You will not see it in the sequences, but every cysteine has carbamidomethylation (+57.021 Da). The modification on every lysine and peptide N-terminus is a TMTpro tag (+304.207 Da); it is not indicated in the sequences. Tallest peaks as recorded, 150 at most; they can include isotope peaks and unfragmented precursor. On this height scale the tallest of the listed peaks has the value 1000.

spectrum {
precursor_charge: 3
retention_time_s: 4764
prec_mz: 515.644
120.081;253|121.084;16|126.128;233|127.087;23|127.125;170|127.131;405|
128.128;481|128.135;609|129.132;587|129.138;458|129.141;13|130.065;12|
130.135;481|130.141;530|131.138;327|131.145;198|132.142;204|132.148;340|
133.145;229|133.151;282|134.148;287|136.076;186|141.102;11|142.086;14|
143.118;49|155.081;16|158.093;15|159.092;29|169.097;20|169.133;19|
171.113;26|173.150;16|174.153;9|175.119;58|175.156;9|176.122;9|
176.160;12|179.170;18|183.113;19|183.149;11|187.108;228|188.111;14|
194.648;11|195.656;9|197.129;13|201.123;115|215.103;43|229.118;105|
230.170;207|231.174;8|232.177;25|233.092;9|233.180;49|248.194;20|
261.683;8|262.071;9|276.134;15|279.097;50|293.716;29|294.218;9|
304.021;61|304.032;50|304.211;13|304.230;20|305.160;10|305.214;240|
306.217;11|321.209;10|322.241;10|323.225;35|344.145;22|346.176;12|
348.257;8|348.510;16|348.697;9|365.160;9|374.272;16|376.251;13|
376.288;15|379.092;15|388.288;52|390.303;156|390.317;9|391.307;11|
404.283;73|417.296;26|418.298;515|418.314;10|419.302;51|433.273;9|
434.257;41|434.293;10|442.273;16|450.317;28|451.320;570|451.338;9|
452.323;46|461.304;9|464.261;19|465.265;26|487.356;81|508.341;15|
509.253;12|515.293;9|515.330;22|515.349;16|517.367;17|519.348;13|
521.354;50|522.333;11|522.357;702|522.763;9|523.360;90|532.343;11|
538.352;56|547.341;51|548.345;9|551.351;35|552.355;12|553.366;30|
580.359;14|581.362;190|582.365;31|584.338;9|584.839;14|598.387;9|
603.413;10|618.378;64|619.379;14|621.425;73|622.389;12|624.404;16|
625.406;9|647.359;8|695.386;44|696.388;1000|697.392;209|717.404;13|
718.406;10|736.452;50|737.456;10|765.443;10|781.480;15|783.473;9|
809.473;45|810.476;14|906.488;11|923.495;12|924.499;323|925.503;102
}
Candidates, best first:
1. LYDIDVAK (confident, 99%)
Modified residues: only the fixed ones | Elemental formula: C59[13C]14H119N11[15N]4O20 | Monoisotopic mass: 1543.9107 Da | Bonds covered: 7 of 7 | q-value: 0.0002
Ion assignments:
m/z 126.128: reporter ion
m/z 127.125: reporter ion
m/z 127.131: reporter ion
m/z 128.128: reporter ion
m/z 128.135: reporter ion
m/z 129.132: reporter ion
m/z 129.138: reporter ion
m/z 129.141: reporter ion
m/z 130.135: reporter ion
m/z 130.141: reporter ion
m/z 131.138: reporter ion
m/z 131.145: reporter ion
m/z 132.142: reporter ion
m/z 132.148: reporter ion
m/z 133.145: reporter ion
m/z 133.151: reporter ion
m/z 134.148: reporter ion
m/z 136.076: immonium Y
m/z 143.118: internal-VA-CO
m/z 171.113: internal-VA
m/z 187.108: internal-DV-CO
m/z 188.111: internal-DV-CO isotope
m/z 201.123: internal-DI-CO
m/z 215.103: internal-DV
m/z 229.118: internal-DI
m/z 261.683: y2(2+)
m/z 279.097: internal-YD
m/z 305.214: tag ion
m/z 306.217: tag ion isotope
m/z 344.145: internal-DID
m/z 390.303: a1
m/z 391.307: a1 isotope
m/z 418.298: b1
m/z 419.302: b1 isotope
m/z 434.293: y1-NH3
m/z 451.320: y1
m/z 452.323: y1 isotope
m/z 522.357: y2
m/z 523.360: y2 isotope
m/z 553.366: a2
m/z 581.362: b2
m/z 582.365: b2 isotope
m/z 603.413: y3-H2O
m/z 621.425: y3
m/z 696.388: b3
m/z 697.392: b3 isotope
m/z 736.452: y4
m/z 737.456: y4 isotope
m/z 781.480: a4
m/z 809.473: b4
m/z 810.476: b4 isotope
m/z 906.488: b5-H2O
m/z 924.499: b5
m/z 925.503: b5 isotope

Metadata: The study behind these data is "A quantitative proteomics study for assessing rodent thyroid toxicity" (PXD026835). Source organism: Rattus norvegicus. Sample details: strain: Wistar (RjHan:WI), male; material: liver; fraction: 2. The protease here was trypsin. Instrument: Q Exactive HF; fragmentation: HCD.